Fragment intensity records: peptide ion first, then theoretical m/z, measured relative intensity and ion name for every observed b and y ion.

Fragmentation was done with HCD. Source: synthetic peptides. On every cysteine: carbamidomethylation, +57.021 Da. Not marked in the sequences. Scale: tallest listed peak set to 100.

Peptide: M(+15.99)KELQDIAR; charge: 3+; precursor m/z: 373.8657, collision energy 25
175.119  14 = y1
180.124  4 = y3++
237.637  1 = y4++
246.156  76 = y2
259.636  2 = b4++
276.138  7 = b2
323.665  3 = b5++
359.240  44 = y3
381.179  5 = b6++
405.180  19 = b3
474.267  100 = y4
486.777  4 = y8++
518.264  12 = b4
602.326  7 = y5
646.323  1 = b5
715.410  1 = y6
761.350  8 = b6

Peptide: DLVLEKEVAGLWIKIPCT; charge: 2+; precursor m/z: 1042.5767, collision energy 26
229.118  2 = b2
280.096  2 = y2
328.187  5 = b3
377.149  100 = y3
441.271  3 = b4
490.233  9 = y4
570.313  3 = b5
618.328  15 = y5
677.374  3 = b12++
698.408  2 = b6
731.412  5 = y6
733.916  3 = b13++
757.924  3 = y13++
797.964  2 = b14++
822.445  2 = y14++
827.451  5 = b7
854.506  44 = b15++
878.987  4 = y15++
903.032  6 = b16++
917.491  8 = y7
926.519  8 = b8
928.521  1 = y16++
983.048  8 = b17++
985.063  4 = y17++
997.556  8 = b9
1054.578  2 = b10
1087.597  7 = y9
1158.634  4 = y10
1167.662  7 = b11
1257.702  2 = y11
1353.741  4 = b12
1386.745  2 = y12
1466.825  4 = b13
1594.920  1 = b14
1708.004  4 = b15

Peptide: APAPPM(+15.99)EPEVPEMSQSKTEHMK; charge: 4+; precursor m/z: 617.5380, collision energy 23
147.113  1 = y1
169.097  1 = b2
240.134  2 = b3
337.187  2 = b4
434.240  2 = b5
478.223  64 = y12+++
511.246  5 = y13+++
581.275  4 = b6
586.611  10 = y15+++
603.784  4 = y10++
668.305  4 = y11++
710.318  12 = b7
716.832  100 = y12++
743.339  2 = y19+++
766.366  7 = y13++
830.887  2 = y14++
879.413  8 = y15++
936.413  31 = b9
1017.452  1 = y17++
1035.482  17 = b10

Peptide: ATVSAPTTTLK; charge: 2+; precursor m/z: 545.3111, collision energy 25
147.113  1 = y1
173.092  22 = b2
272.160  3 = b3
330.700  3 = y6++
359.193  7 = b4
361.245  1 = y3
366.219  5 = y7++
430.230  4 = b5
459.269  20 = y9++
462.292  1 = y4
509.793  2 = y10++
563.340  1 = y5
660.393  78 = y6
731.430  31 = y7
818.462  100 = y8
917.530  38 = y9

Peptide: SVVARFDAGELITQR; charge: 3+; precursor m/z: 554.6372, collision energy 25
175.119  2 = y1
187.108  18 = b2
259.158  3 = y4++
286.176  2 = b3
303.178  3 = y2
315.700  4 = y5++
404.225  30 = y3
516.759  7 = b10++
517.309  30 = y4
573.301  5 = b11++
630.393  15 = y5
653.349  2 = y11++
680.367  2 = b13++
688.868  18 = y12++
738.402  100 = y13++
759.436  3 = y6
775.410  4 = b7
816.457  4 = y7
903.468  5 = b9
1032.511  25 = b10
1145.595  8 = b11

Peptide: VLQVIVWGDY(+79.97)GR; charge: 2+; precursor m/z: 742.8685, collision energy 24
175.119  6 = y1
213.160  7 = b2
341.218  54 = b3
440.287  56 = b4
553.371  42 = b5
590.197  7 = y4
636.792  23 = y10++
647.219  80 = y5
652.439  41 = b6
833.298  100 = y6
838.519  17 = b7
932.366  91 = y7
1045.450  62 = y8
1144.519  47 = y9
1272.577  6 = y10

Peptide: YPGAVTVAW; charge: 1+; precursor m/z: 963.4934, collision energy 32
205.097  11 = y1
261.123  15 = b2
276.134  24 = y2
318.145  36 = b3
389.182  100 = b4
488.250  86 = b5
589.298  55 = b6
688.366  38 = b7
759.404  17 = b8
800.430  9 = y8

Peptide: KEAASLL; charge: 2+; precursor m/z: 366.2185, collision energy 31
132.102  100 = y1
258.145  13 = b2
329.182  8 = b3
400.219  11 = b4
487.251  37 = b5
600.335  15 = b6